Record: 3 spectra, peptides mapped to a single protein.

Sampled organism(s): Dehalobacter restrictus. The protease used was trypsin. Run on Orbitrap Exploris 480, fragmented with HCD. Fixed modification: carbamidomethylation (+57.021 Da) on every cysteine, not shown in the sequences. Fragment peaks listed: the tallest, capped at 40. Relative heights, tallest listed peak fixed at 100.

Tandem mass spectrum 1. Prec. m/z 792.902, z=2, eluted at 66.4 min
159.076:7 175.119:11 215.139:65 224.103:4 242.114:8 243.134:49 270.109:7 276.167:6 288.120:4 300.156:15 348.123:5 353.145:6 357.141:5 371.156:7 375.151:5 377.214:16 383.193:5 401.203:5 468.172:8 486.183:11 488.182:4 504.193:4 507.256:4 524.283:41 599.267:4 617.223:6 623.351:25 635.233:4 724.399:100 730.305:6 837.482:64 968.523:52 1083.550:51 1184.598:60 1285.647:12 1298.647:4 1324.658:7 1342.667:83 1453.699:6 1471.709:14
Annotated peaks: 175.119 (y1), 276.167 (y2), 377.214 (y3), 524.283 (y4), 623.351 (y5), 724.399 (y6), 837.482 (y7), 968.523 (y8), 1083.550 (y9), 1184.598 (y10), 1285.647 (y11), 1342.667 (y12), 1471.709 (y13), 243.134 (b2), 300.156 (b3), 401.203 (b4), 507.256 (y4-NH3), 1324.658 (y12-H2O), 1453.699 (y13-H2O), 383.193 (b4-H2O), 599.267 (b6-H2O), 730.305 (b7-H2O), 215.139 (a2), 159.076 (GT internal), 270.109 (EGT-H2O internal), 288.120 (EGT internal), 348.123 (TDM internal), 375.151 (GTTD internal)
Candidates, best first: {"IEGTTDMITVFTTR": "99%"}

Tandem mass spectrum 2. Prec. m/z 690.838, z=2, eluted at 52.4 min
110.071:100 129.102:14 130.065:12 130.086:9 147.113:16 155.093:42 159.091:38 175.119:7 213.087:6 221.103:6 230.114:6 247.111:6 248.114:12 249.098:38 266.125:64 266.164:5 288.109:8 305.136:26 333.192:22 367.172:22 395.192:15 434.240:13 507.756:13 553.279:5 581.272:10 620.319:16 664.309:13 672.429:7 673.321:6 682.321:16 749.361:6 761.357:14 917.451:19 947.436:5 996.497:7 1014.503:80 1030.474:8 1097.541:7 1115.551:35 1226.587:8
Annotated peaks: 147.113 (y1), 333.192 (y2), 434.240 (y3), 620.319 (y4), 749.361 (y5), 917.451 (y7), 1014.503 (y8), 507.756 (y8²⁺), 1115.551 (y9), 266.125 (b2), 367.172 (b3), 761.357 (b7), 947.436 (b8), 129.102 (y1-H2O), 130.086 (y1-NH3), 996.497 (y8-H2O), 1097.541 (y9-H2O), 1226.587 (y10-NH3), 248.114 (b2-H2O), 249.098 (b2-NH3), 1030.474 (b9-H2O), 682.321 (prec-NH3²⁺), 230.114 (QT internal), 395.192 (PPAE internal), 581.272 (PPAEW internal), 110.071 (imm(H)), 159.091 (imm(W))
Candidates, best first: {"HQTPPAEWTWK": "99%"}

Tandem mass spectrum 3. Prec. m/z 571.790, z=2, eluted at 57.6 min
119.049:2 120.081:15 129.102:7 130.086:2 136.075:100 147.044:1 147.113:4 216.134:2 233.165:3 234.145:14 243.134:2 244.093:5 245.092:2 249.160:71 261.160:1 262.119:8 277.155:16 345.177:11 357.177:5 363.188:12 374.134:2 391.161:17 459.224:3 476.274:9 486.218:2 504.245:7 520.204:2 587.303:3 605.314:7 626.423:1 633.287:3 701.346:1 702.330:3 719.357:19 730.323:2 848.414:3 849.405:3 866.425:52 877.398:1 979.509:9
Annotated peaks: 147.113 (y1), 234.145 (y2), 363.188 (y3), 476.274 (y4), 605.314 (y5), 719.357 (y6), 866.425 (y7), 979.509 (y8), 277.155 (b2), 129.102 (y1-H2O), 130.086 (y1-NH3), 216.134 (y2-H2O), 345.177 (y3-H2O), 587.303 (y5-H2O), 701.346 (y6-H2O), 702.330 (y6-NH3), 848.414 (y7-H2O), 849.405 (y7-NH3), 249.160 (a2), 233.165 (LF-CO internal), 243.134 (EI internal), 244.093 (NE internal), 261.160 (LF internal), 262.119 (FN internal), 357.177 (NEI internal), 391.161 (FNE internal), 486.218 (NEIE internal), 504.245 (LFNE internal), 120.081 (imm(F)), 136.075 (imm(Y))
Candidates, best first: {"YLFNEIESK": "99%"}

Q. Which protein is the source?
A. Leucine--tRNA ligase (leuS, A0A857DHK9).

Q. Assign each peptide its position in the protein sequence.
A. YLFNEIESK (5-13), HQTPPAEWTWK (93-103), IEGTTDMITVFTTR (236-249).

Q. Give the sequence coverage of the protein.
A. 34 of its 830 residues (4%).